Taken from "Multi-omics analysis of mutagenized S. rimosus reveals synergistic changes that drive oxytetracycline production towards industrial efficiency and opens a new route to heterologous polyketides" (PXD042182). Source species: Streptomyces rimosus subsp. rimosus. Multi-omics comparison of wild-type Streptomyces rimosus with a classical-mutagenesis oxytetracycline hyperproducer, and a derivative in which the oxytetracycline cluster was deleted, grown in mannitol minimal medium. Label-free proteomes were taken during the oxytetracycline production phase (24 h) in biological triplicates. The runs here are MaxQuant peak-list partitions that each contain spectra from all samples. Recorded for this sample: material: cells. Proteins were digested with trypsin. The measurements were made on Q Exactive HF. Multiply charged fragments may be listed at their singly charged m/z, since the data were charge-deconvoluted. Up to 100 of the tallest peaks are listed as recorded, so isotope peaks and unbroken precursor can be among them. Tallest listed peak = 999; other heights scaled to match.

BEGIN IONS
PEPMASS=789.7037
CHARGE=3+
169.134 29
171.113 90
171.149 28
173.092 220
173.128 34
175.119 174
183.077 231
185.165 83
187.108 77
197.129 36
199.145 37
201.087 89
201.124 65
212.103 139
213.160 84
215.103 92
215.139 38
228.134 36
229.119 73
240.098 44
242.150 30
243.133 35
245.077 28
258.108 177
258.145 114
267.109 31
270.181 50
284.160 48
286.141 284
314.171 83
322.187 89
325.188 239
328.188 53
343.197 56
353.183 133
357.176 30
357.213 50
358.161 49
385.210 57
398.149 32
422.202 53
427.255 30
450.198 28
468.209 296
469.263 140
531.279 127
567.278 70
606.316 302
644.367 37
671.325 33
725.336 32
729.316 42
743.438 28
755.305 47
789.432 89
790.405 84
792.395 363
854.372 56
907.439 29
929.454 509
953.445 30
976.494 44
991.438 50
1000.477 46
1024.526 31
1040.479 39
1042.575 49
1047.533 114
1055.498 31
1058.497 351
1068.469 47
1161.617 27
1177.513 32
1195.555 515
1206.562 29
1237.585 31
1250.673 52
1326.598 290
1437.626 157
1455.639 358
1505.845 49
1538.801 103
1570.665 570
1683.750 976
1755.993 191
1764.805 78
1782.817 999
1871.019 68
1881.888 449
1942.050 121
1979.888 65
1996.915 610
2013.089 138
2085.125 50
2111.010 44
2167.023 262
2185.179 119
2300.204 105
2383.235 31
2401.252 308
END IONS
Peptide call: EAGLDVVLDEMHEHWHFFR, probability 0.99
Modified residues: none
Mass error: -0.4 ppm
Matched intensity: 73%
Assignments: [(171.11, "internal GL"), (171.15, "internal VV-CO"), (173.09, "a2"), (175.12, "y1"), (183.08, "b2-H2O"), (185.17, "internal VL-CO"), (187.11, "internal DV-CO"), (199.15, "internal VV"), (201.09, "b2"), (201.12, "internal LD-CO"), (213.16, "internal VL"), (215.10, "internal DV"), (229.12, "internal LD"), (240.10, "b3-H2O"), (242.15, "internal AGL"), (245.08, "internal DE"), (258.11, "b3"), (267.11, "internal HE"), (286.14, "internal GLD"), (314.17, "internal DVV"), (322.19, "y2"), (328.19, "internal LDV"), (353.18, "b4-H2O"), (357.18, "internal AGLD"), (358.16, "internal LDE"), (385.21, "internal GLDV"), (398.15, "internal EMH"), (427.26, "internal LDVV"), (468.21, "b5-H2O"), (567.28, "b6-H2O"), (606.32, "y4"), (792.40, "y5"), (929.45, "y6"), (1040.48, "y7-H2O"), (1055.50, "y16 2+"), (1058.50, "y7"), (1195.56, "y8"), (1326.60, "y9"), (1437.63, "y10-H2O"), (1455.64, "y10"), (1570.67, "y11"), (1683.75, "y12"), (1764.81, "y13-H2O"), (1782.82, "y13"), (1881.89, "y14"), (1979.89, "y15-NH3"), (1996.92, "y15"), (2167.02, "y17")]